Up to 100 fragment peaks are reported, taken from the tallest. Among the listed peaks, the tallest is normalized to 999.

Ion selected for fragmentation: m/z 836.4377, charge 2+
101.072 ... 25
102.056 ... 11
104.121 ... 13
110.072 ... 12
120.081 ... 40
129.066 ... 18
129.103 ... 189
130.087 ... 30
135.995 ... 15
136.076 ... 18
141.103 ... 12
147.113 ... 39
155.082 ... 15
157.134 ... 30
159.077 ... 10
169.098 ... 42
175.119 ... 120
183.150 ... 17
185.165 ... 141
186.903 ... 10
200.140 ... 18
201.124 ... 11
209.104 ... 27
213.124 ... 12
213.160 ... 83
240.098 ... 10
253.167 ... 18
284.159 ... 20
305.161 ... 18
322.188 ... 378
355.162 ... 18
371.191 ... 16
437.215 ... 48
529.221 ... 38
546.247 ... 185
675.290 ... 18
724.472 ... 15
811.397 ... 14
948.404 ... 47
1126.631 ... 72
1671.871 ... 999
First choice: IVLRLEC(pam)VEPNC(cam)R, low
Observed mass: 1670.861 Da
Ions assigned: 1671.871 is parent, 546.247 is y4, 185.165 is a2, 175.119 is y1, 213.160 is b2, 1126.631 is b9, 948.404 is y7, 529.221 is y4-NH3, 675.290 is y5, 724.472 is b6, 102.056 is imm(E)

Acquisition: Species sampled: Mus musculus. Protein digestion was performed with trypsin. Note that the instrument was Q Exactive HF. Note that fragments of known charge are reported as if singly charged.